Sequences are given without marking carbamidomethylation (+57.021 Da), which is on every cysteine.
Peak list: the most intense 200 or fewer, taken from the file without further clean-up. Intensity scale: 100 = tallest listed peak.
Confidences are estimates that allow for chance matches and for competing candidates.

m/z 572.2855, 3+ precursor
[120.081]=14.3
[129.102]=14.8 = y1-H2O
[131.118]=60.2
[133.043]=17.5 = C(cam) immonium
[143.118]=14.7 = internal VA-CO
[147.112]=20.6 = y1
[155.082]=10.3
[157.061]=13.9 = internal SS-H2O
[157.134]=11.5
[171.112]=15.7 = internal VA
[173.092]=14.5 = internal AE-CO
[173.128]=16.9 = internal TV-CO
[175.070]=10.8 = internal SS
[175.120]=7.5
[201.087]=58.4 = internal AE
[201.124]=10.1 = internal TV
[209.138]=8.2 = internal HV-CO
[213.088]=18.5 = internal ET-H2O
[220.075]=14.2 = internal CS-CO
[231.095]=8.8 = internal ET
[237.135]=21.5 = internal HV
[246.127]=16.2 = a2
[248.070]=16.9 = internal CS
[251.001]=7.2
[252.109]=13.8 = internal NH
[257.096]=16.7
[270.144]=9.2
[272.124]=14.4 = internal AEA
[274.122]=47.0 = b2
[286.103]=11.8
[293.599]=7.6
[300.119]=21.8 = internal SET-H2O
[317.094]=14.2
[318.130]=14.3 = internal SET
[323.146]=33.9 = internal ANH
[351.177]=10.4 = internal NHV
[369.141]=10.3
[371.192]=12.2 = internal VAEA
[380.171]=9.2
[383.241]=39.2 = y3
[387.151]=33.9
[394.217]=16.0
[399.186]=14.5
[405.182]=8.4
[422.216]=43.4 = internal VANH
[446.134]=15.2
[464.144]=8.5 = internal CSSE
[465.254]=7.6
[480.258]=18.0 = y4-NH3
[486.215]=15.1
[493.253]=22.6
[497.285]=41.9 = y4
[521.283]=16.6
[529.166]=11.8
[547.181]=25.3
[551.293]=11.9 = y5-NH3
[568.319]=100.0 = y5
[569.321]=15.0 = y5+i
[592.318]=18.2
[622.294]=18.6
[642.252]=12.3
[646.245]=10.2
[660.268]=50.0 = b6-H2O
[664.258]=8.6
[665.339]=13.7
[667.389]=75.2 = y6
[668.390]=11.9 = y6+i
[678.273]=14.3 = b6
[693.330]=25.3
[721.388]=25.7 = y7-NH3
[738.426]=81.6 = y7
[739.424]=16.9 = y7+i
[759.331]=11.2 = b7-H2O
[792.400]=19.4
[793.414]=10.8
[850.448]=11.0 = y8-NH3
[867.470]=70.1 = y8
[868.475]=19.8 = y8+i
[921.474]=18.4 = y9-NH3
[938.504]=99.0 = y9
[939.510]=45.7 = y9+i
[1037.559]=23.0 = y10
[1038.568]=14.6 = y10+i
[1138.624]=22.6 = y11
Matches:
1. ICSSETVAEAVANHVK (confidence 99%)
Mods: only the fixed ones
Molecular formula: C71H119N21O26S
Share of listed intensity explained: 73%
Bond coverage: 11 of 15
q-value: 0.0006
From protein: Interphotoreceptor matrix proteoglycan 2 (Impg2, Q80XH2)
Location: 84-99
Precursor neutral mass: 1713.835 Da

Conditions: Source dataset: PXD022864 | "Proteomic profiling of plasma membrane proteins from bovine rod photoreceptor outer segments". The study covers Bos taurus and Mus musculus. The digestion used trypsin. Instrument: Q Exactive HF; fragmentation: HCD.